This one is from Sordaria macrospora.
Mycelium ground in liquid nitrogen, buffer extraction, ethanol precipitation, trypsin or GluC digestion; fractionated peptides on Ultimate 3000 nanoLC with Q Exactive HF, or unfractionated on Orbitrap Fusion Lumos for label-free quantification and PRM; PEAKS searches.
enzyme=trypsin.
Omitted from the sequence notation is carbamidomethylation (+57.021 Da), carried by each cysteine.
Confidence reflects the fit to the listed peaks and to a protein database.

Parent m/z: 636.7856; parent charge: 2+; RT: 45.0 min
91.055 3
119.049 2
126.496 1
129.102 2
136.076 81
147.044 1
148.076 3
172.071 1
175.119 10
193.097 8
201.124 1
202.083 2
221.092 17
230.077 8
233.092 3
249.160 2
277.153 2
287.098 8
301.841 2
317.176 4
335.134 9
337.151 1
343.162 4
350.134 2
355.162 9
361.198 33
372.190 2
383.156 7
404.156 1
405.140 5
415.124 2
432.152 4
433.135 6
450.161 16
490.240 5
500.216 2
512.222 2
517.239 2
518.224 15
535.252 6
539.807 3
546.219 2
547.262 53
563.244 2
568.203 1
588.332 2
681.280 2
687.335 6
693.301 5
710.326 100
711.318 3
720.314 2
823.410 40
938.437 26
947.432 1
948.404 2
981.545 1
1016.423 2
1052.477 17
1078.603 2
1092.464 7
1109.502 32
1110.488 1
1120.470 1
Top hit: YGNDLYGEWR
Match probability: 99%
Error: -0.4 ppm | Share of listed intensity explained: 86% | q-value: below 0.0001 | Protein's organism: Sordaria macrospora | Observed mass: 1271.557 Da | Residues the ladder does not order: none
Peak assignments:
91.055 3 n/a
119.049 2 n/a
126.496 1 n/a
129.102 2 n/a
136.076 81 Y immonium
147.044 1 n/a
148.076 3 n/a
172.071 1 internal GN
175.119 10 y1
193.097 8 a2
201.124 1 n/a
202.083 2 internal ND-CO
221.092 17 b2
230.077 8 internal ND
233.092 3 n/a
249.160 2 internal LY-CO
277.153 2 internal LY
287.098 8 internal GND
301.841 2 n/a
317.176 4 n/a
335.134 9 b3
337.151 1 n/a
343.162 4 internal NDL
350.134 2 internal YGE
355.162 9 n/a
361.198 33 y2
372.190 2 n/a
383.156 7 n/a
404.156 1 n/a
405.140 5 n/a
415.124 2 n/a
432.152 4 b4-H2O
433.135 6 b4-NH3
450.161 16 b4
490.240 5 y3
500.216 2 n/a
512.222 2 n/a
517.239 2 n/a
518.224 15 y8-NH3 2+
535.252 6 a5
539.807 3 n/a
546.219 2 b5-NH3
547.262 53 y4
563.244 2 b5
568.203 1 n/a
588.332 2 n/a
681.280 2 n/a
687.335 6 n/a
693.301 5 y5-NH3
710.326 100 y5
711.318 3 n/a
720.314 2 n/a
823.410 40 y6
938.437 26 y7
947.432 1 n/a
948.404 2 n/a
981.545 1 n/a
1016.423 2 n/a
1052.477 17 y8
1078.603 2 n/a
1092.464 7 y9-NH3
1109.502 32 y9
1110.488 1 n/a
1120.470 1 n/a